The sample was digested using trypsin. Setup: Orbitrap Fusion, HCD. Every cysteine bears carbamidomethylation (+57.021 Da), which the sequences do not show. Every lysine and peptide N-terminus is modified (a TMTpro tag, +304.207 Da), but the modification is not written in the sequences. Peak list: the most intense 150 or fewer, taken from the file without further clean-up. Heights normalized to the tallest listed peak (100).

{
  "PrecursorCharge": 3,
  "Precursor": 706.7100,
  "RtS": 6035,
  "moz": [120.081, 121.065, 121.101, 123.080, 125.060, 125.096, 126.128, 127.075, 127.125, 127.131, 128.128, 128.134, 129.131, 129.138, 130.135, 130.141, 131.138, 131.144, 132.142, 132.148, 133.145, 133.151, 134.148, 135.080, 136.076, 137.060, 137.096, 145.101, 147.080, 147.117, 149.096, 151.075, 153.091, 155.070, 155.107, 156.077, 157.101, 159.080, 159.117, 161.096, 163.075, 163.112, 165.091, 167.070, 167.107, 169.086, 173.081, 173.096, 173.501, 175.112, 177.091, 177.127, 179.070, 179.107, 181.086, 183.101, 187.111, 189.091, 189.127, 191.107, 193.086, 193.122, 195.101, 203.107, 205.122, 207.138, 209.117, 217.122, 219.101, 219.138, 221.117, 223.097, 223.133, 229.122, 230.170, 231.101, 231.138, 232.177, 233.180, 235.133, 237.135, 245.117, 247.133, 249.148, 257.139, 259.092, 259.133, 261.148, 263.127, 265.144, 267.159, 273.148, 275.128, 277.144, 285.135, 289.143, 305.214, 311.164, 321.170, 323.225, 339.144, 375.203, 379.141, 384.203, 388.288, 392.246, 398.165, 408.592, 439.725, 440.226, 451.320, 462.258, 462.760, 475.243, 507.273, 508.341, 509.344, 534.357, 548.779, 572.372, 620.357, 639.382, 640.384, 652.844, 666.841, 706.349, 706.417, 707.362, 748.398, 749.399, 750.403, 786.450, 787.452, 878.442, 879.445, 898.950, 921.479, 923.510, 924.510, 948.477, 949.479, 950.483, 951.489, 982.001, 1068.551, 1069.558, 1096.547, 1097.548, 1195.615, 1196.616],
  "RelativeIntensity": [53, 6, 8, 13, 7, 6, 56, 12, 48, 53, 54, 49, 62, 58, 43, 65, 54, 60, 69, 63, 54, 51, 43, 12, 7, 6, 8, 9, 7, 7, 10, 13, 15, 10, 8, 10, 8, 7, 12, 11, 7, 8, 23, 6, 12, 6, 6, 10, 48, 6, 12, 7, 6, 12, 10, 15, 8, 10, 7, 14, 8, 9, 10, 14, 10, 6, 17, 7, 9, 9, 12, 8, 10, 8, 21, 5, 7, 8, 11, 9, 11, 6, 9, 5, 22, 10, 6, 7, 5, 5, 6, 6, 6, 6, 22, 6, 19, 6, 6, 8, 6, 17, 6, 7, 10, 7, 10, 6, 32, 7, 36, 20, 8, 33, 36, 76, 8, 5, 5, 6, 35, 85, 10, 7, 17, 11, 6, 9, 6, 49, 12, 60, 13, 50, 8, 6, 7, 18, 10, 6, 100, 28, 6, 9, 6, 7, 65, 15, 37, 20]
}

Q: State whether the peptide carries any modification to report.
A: No, nothing to report.

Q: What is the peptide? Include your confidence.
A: SDLEEAFVHFMGK
Reliability: 99%
Other contenders: none

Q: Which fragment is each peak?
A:
m/z 120.081: immonium F
m/z 126.128: reporter ion
m/z 127.125: reporter ion
m/z 127.131: reporter ion
m/z 128.128: reporter ion
m/z 128.134: reporter ion
m/z 129.131: reporter ion
m/z 129.138: reporter ion
m/z 130.135: reporter ion
m/z 130.141: reporter ion
m/z 131.138: reporter ion
m/z 131.144: reporter ion
m/z 132.142: reporter ion
m/z 132.148: reporter ion
m/z 133.145: reporter ion
m/z 133.151: reporter ion
m/z 134.148: reporter ion
m/z 237.135: internal VH
m/z 257.139: internal HF-CO
m/z 259.092: internal EE
m/z 285.135: internal HF
m/z 305.214: whole tag
m/z 384.203: internal FVH
m/z 392.246: b1
m/z 451.320: y1
m/z 462.258: y5++
m/z 462.760: y5++ isotope
m/z 507.273: b2
m/z 508.341: y2
m/z 509.344: y2 isotope
m/z 620.357: b3
m/z 639.382: y3
m/z 640.384: y3 isotope
m/z 666.841: b9++
m/z 749.399: b4
m/z 750.403: b4 isotope
m/z 786.450: y4
m/z 787.452: y4 isotope
m/z 878.442: b5
m/z 879.445: b5 isotope
m/z 921.479: a6
m/z 923.510: y5
m/z 924.510: y5 isotope
m/z 949.479: b6
m/z 950.483: b6 isotope
m/z 951.489: b6 2nd isotope
m/z 1068.551: a7
m/z 1069.558: a7 isotope
m/z 1096.547: b7
m/z 1097.548: b7 isotope
m/z 1195.615: b8
m/z 1196.616: b8 isotope